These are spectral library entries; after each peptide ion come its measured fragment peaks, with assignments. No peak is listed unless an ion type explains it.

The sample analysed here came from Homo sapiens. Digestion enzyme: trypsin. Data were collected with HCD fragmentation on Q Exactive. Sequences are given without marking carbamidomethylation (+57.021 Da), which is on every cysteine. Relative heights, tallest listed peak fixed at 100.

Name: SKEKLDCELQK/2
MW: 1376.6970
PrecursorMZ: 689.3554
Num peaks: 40
129.103 100 y1-H2O
130.087 13 y1-NH3
147.113 23 y1
198.123 5 b2-H2O
199.107 3 b2-NH3
216.134 34 b2
242.150 4 internal LQ
257.161 11 y2-H2O
258.145 26 y2-NH3
275.172 13 y2
290.080 4 internal CE
327.167 12 b3-H2O
345.177 25 b3
388.257 10 y3
403.165 2 internal CEL
405.108 3 internal DCE
473.276 7 b4
495.732 4 b8(2+)
517.277 5 y8(2+)
518.189 5 internal LDCE
568.347 7 b5-H2O
572.785 5 y9-H2O(2+)
581.794 5 y9(2+)
586.360 8 b5
616.303 5 b10(2+)
645.844 4 y10(2+)
677.330 18 y5
680.350 7 precursor-H2O(2+)
680.844 12 precursor-NH3(2+)
701.383 9 b6
775.334 3 y6-NH3
792.355 22 y6
887.428 2 y7-H2O
905.439 29 y7
990.460 8 b8
1033.537 22 y8
1103.541 13 b9
1144.561 4 y9-H2O
1162.579 23 y9
1231.592 8 b10
Reliability: 99%

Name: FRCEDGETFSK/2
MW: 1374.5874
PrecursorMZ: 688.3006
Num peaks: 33
120.081 90 immonium F
129.102 78 y1-H2O
130.086 36 y1-NH3
147.113 55 y1
187.071 6 internal GE
216.134 27 y2-H2O
234.145 100 y2
287.149 12 b2-NH3
304.177 7 b2
363.200 4 y3-H2O
381.213 29 y3
482.260 22 y4
489.193 10 b8-H2O(2+)
498.192 11 b8(2+)
593.247 7 b4
606.248 4 b10-H2O(2+)
668.325 21 y6
679.293 29 precursor-H2O(2+)
708.275 54 b5
765.299 6 b6
783.344 4 y7
866.348 8 a7
894.338 41 b7
967.393 11 a8
977.373 25 b8-H2O
995.386 41 b8
1072.424 9 y9
1114.460 29 a9
1124.454 5 b9-H2O
1142.456 34 b9
1201.494 9 a10
1211.486 8 b10-H2O
1229.484 18 b10
Reliability: 99%

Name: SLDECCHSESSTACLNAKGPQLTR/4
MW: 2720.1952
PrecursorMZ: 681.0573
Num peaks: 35
110.071 4 immonium H
133.043 8 immonium C(cam)
173.128 100 a2
175.119 5 y1
200.139 2 internal AK
201.123 18 b2
217.081 2 internal SE
228.134 2 internal LN
229.116 2 internal LD
245.075 3 internal DE
316.149 4 b3
400.242 3 y7(2+)
405.108 2 internal DEC
435.759 2 y8(2+)
492.784 3 y9(2+)
549.325 3 y10(2+)
614.362 5 y5
629.336 7 y11(2+)
652.987 2 y18(3+)
664.860 3 y12(2+)
671.383 22 y6
715.388 2 y13(2+)
758.900 2 y14(2+)
759.676 6 y20(3+)
799.477 7 y7
802.416 4 y15(2+)
802.691 4 y21(3+)
841.032 28 y22(3+)
866.937 2 y16(2+)
870.513 5 y8
910.450 6 y17(2+)
967.527 2 y9-NH3
978.981 4 y18(2+)
984.556 7 y9
1097.644 2 y10
Reliability: 99%

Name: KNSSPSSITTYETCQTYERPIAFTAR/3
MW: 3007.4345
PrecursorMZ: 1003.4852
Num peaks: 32
175.119 18 y1
202.082 12 internal NS
225.135 4 b2-H2O
226.119 16 b2-NH3
243.146 20 b2
289.115 5 internal NSS
312.167 5 b3-H2O
313.152 5 b3-NH3
330.178 14 b3
399.199 13 b4-H2O
400.183 7 b4-NH3
417.210 23 b4
466.279 13 y8(2+)
775.448 10 y7
801.414 11 b8
857.423 10 y14(2+)
921.944 6 y15(2+)
922.441 9 y15(2+) iso1
994.484 7 y16-H2O(2+)
997.817 56 precursor-NH3(3+)
1054.000 14 y17(2+)
1104.525 35 y18(2+)
1161.065 13 y19(2+)
1204.591 12 y20(2+)
1248.113 9 y21(2+)
1288.129 7 y22-NH3(2+)
1296.635 100 y22(2+)
1331.643 4 b23(2+)
1340.146 20 y23(2+)
1375.156 5 y24-NH3(2+)
1383.667 37 y24(2+)
1440.689 30 y25(2+)
Reliability: 99%

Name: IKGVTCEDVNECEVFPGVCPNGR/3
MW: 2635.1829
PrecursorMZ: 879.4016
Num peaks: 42
120.081 9 immonium F
133.043 8 immonium C(cam)
155.081 6 internal PG
172.072 4 internal NG
175.119 4 y1
226.082 2 internal NE-H2O
242.186 3 b2
244.094 3 internal NE
254.149 3 internal PGV
262.085 5 internal TC
272.069 2 internal CE-H2O
290.080 8 internal CE
386.185 2 b7-NH3(2+)
405.107 3 internal CED
414.184 3 internal PGVC
428.708 39 y8(2+)
443.236 13 y4
499.326 2 b5
502.243 10 y9(2+)
506.154 3 internal TCED
533.164 3 internal NECE
603.267 15 y5
623.291 4 b11(2+)
702.334 4 y6
703.316 3 b12(2+)
759.354 14 y7
767.826 5 b13(2+)
817.365 2 b14(2+)
839.388 4 y8-NH3
856.409 100 y8
903.428 3 b8
986.457 2 y9-NH3
1002.489 5 b9
1003.477 31 y9
1102.550 7 y10
1116.539 3 b10
1231.593 4 y11
1245.577 6 b11
1534.665 3 b13
1633.730 3 b14
1634.713 2 y14
1780.784 3 b15
Reliability: 99%